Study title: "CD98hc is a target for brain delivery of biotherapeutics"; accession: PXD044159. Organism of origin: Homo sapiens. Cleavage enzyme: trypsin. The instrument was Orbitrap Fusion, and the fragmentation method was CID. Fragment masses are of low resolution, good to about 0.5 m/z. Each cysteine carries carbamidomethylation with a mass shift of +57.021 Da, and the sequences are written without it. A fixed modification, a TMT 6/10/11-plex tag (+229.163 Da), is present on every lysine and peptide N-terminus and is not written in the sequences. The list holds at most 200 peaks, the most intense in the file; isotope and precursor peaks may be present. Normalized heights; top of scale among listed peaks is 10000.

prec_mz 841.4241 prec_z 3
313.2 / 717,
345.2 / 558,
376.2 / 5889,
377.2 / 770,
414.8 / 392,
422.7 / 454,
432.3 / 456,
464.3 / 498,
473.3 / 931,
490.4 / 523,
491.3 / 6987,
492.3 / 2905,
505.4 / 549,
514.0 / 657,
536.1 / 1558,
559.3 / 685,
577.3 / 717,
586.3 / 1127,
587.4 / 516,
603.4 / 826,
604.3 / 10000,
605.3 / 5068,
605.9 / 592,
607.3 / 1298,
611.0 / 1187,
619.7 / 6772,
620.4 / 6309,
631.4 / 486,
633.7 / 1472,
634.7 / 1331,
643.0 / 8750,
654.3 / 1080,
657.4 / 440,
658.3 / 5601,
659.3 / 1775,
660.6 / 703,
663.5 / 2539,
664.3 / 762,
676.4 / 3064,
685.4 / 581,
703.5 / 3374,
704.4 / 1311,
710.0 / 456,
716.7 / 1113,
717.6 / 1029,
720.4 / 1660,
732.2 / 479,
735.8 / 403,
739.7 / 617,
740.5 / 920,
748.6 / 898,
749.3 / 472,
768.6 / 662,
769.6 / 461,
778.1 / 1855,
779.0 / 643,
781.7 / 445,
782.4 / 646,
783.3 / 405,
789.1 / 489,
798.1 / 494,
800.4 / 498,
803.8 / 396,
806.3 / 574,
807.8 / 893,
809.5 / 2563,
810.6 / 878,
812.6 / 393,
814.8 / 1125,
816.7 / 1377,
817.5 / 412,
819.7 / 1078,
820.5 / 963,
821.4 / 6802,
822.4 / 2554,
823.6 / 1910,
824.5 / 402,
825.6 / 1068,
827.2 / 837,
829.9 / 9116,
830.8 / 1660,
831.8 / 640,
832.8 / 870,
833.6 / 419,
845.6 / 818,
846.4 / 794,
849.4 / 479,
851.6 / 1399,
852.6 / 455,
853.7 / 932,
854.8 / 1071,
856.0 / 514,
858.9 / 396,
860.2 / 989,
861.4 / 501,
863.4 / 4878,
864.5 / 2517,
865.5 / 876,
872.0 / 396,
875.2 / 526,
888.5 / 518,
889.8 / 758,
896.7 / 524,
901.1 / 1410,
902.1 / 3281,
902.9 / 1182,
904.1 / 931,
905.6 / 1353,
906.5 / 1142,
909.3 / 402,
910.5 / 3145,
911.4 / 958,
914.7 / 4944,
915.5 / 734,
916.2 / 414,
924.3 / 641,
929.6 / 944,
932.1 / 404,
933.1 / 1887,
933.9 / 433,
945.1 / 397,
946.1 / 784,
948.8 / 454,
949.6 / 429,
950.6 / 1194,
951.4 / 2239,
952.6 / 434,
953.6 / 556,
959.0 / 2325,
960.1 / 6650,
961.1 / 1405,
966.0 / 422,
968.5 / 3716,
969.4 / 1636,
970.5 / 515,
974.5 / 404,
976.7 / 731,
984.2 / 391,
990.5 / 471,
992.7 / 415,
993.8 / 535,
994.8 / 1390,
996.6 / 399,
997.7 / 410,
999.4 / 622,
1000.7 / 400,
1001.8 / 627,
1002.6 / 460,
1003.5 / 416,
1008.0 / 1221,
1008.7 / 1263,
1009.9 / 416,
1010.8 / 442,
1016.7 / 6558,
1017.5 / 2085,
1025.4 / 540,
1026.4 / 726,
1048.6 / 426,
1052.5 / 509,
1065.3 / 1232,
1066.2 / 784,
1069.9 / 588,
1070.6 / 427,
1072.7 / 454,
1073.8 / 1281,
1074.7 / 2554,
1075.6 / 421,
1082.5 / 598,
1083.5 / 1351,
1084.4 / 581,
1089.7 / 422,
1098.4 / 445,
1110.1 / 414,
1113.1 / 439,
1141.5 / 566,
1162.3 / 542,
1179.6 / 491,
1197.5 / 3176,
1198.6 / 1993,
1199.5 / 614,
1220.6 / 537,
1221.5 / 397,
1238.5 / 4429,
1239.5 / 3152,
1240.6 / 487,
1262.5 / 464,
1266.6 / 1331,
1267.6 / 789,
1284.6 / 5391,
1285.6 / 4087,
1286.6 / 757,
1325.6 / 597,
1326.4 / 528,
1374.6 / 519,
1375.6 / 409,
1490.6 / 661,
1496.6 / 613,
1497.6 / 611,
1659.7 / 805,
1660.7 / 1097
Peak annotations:
y1	376.2
y2	491.3
y3	604.3
y4	703.5
y5	863.4
y6	1026.4
y7	1141.5
y8	1238.5
y8^2	619.7
y9	1325.6
y9^2	663.5
y10^2	720.4
y11^2	778.1
y12^2	851.6
y13^2	933.1
b3	559.3
b4	658.3
b5	821.4
b6	968.5
b7	1083.5
b8	1197.5
b9	1284.6
b9^2	643.0
b11	1496.6
b12	1659.7
b13^2	910.5
b14^2	960.1
b15^2	1016.7
y2-18	473.3
y3-18	586.3
y4-18	685.4
y9-18^2	654.3
b9-18	1266.6
y1 isotope	377.2
y2 isotope	492.3
y3 isotope	605.3
b4 isotope	659.3
y4 isotope	704.4
b5 isotope	822.4
y5 isotope	864.5
b6 isotope	969.4
b7 isotope	1084.4
b8 isotope	1198.6
y8 isotope	1239.5
b9 isotope	1285.6
y9 isotope	1326.4
b11 isotope	1497.6
Proposed peptides:
#1 TDLVYFDNSPDYCVLDK [99%]
Modified residues: only the fixed ones; Formula: C108[13C]8H174N22[15N]2O36S; Calculated mass: 2521.2452 Da; Precursor error: +2.1 ppm; Intensity explained: 51%; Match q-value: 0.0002; Protein's organism: Homo sapiens; Precursor neutral mass: 2521.250 Da